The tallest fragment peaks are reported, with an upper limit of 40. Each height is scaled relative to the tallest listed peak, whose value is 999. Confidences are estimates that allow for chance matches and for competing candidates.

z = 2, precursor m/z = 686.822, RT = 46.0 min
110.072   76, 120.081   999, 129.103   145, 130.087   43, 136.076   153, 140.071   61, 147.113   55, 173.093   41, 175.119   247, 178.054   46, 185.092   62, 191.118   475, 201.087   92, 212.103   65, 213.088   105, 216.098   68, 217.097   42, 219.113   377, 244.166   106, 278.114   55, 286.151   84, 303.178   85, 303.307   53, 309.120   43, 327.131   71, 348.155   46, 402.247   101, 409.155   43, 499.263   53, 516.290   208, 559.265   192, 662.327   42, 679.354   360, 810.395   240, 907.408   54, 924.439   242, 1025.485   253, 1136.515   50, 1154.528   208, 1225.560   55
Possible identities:
1. FAETNMYNVQR, probability 0.99
Bonds covered: 10 of 10; Source protein: Villin-like protein (Vill, Q91YD6); Protein positions: 128-138; Neutral mass: 1371.629 Da; Order not fixed by the main ion series: none
Peak assignments: 120.08 Imm-F | 191.12 a2 | 219.11 b2 | 679.35 y5 | 1025.49 y8 | 175.12 y1 | 924.44 y7 | 810.40 y6 | 1154.53 y9 | 516.29 y4 | 136.08 Imm-Y | 402.25 y3 | 201.09 internal AE | 303.18 y2 | 286.15 y2-17 | 216.10 internal TN | 1225.56 y10 | 278.11 internal YN | 907.41 y7-17 | 499.26 y4-17 | 1136.52 y9-18 | 348.16 b3 | 409.16 internal NMY | 662.33 y5-17 | 173.09 internal AE-28

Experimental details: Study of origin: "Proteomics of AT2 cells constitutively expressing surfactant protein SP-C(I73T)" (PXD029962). Sample organism: Mus musculus. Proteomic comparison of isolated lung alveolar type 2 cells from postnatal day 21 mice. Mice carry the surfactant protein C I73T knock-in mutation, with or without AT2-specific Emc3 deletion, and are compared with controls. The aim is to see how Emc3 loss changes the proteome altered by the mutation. Experimental condition: strain: C57BL/6J; material: isolated lung alveolar type 2 cells; genotype: wild type (WT/CreERT). The peptides come from proteins digested with trypsin. Spectra were recorded on Q Exactive HF using HCD fragmentation.